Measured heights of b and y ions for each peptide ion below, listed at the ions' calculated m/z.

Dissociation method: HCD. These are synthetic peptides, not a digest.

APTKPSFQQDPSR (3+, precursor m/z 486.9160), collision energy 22
169.0972,218 b2
175.1190,25 y1
180.1055,57 y3++
237.6190,21 y4++
262.1510,8 y2
270.1448,37 b3
301.6483,74 y5++
359.2037,641 y3
365.2001,44 b7++
365.6776,88 y6++
398.2398,33 b4
429.2294,228 b8++
439.2118,25 y7++
474.2307,390 y4
493.2587,152 b9++
531.2542,201 y9++
550.7722,313 b10++
582.3246,26 b6
595.3016,88 y10++
602.2892,535 y5
642.8146,16 b12++
645.8255,999 y11++
694.3519,461 y12++
729.3930,103 b7
730.3478,73 y6
857.4516,88 b8
1061.5011,81 y9
1100.5371,8 b10

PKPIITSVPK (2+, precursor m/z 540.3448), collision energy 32
147.1128,98 y1
226.1550,527 b2
244.1656,214 y2
343.2340,22 y3
427.7709,300 y8++
430.2660,25 y4
491.8184,98 y9++
531.3137,63 y5
644.3978,150 y6
737.4556,6 b7
757.4818,46 y7
836.5240,54 b8
854.5346,999 y8

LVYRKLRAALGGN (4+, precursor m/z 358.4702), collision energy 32
133.0608,296 y1
190.0822,26 y2
213.1598,167 b2
357.8977,47 b9+++
414.5995,58 b11+++
450.2747,42 y9++
465.3058,131 b7++
500.8244,152 b8++
532.3242,29 b4
536.3429,999 b9++
592.8849,106 b10++
621.3957,932 b11++
649.9064,286 b12++
660.4191,29 b5
899.5421,32 y9

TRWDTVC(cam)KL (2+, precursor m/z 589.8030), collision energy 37
132.1019,75 y1
258.1561,151 b2
260.1969,287 y2
420.2275,165 y3
559.2623,714 b4
660.3100,999 b5
759.3784,773 b6
919.4091,359 b7
1047.5040,82 b8

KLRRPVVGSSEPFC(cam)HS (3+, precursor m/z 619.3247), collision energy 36
106.0499,114 y1
242.1863,12 b2
243.1088,811 y2
277.6979,32 b4++
324.1339,20 y5++
375.7585,14 b6++
398.2874,10 b3
403.1394,146 y3
425.2927,13 b7++
453.8034,11 b8++
497.3195,15 b9++
540.8354,73 b10++
550.2078,14 y4
554.3885,19 b4
605.3568,999 b11++
647.2606,91 y5
653.8831,198 b12++
727.4174,480 b13++
807.4327,138 b14++
1007.3887,10 y9

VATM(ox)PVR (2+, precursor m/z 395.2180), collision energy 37
171.1128,233 b2
175.1190,878 y1
274.1874,108 y2
371.2401,999 y3
518.2755,159 y4
619.3232,126 y5

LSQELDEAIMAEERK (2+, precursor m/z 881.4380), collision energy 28
147.1128,87 y1
303.2139,121 y2
329.1819,81 b3
432.2565,319 y3
458.2245,443 b4
561.2991,310 y4
571.3086,125 b5
632.3362,510 y5
686.3356,143 b6
717.3506,94 y12++
763.3767,893 y6
781.3799,427 y13++
824.8960,614 y14++
876.4608,532 y7
886.4153,305 b8
947.4979,633 y8
999.4993,128 b9
1076.5405,616 y9
1191.5674,999 y10
1304.6515,525 y11
1433.6941,129 y12

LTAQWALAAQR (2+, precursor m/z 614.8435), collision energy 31
175.1190,145 y1
215.1390,254 b2
374.2146,133 y3
414.2347,61 b4
445.2518,283 y4
558.3358,379 y5
600.3140,93 b5
629.3729,773 y6
671.3511,44 b6
815.4523,999 y7
943.5108,272 y8
1014.5479,411 y9
1115.5956,68 y10

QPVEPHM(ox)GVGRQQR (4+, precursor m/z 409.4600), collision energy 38
175.1190,619 y1
303.1775,55 y2
322.6830,135 y5++
362.1858,195 y9+++
372.2172,98 y6++
394.5367,129 y10+++
400.7279,999 y7++
431.2361,154 y3
474.2456,174 y8++
542.7751,141 y9++
591.3015,137 y10++
644.3587,95 y5

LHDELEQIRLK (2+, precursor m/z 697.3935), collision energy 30
147.1128,182 y1
251.1503,626 b2
366.1772,195 b3
416.2980,59 y3
495.2198,166 b4
529.3820,33 y4
567.7988,109 b9++
608.3038,54 b5
624.3408,109 b10++
640.8515,999 y10++
657.4406,87 y5
737.3464,32 b6
786.4832,175 y6
865.4050,43 b7
899.5673,167 y7
1028.6099,285 y8
1134.5902,38 b9
1143.6368,994 y9

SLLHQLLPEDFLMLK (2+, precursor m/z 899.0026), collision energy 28
147.1128,93 y1
201.1234,65 b2
260.1969,166 y2
314.2074,12 b3
391.2374,153 y3
451.2664,343 b4
504.3214,52 y4
573.8113,64 b10++
579.3250,451 b5
647.3455,168 b11++
651.3898,177 y5
692.4090,526 b6
703.8876,132 b12++
742.4025,784 y12++
766.4167,59 y6
769.4078,82 b13++
798.9445,187 y13++
805.4930,685 b7
825.9498,19 b14++
855.4866,15 y14++
992.5121,999 y8
1105.5962,428 y9
1146.6154,86 b10
1218.6803,412 y10
1293.6837,99 b11
1346.7389,252 y11
1406.7678,69 b12
1483.7977,50 y12

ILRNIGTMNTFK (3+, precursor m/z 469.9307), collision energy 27
147.1128,144 y1
227.1754,68 b2
249.1634,47 b4++
294.1812,135 y2
305.7054,24 b5++
320.6598,43 y5++
334.2161,43 b6++
371.1836,46 y6++
383.2765,38 b3
384.7400,25 b7++
395.2289,107 y3
450.2602,8 b8++
497.3195,406 b4
509.2718,360 y4
557.8055,10 b10++
591.3084,420 y10++
610.4035,106 b5
631.3397,8 b11++
640.3123,390 y5
647.8505,999 y11++
667.4250,201 b6
741.3600,364 y6
768.4727,133 b7
798.3815,398 y7
899.5131,12 b8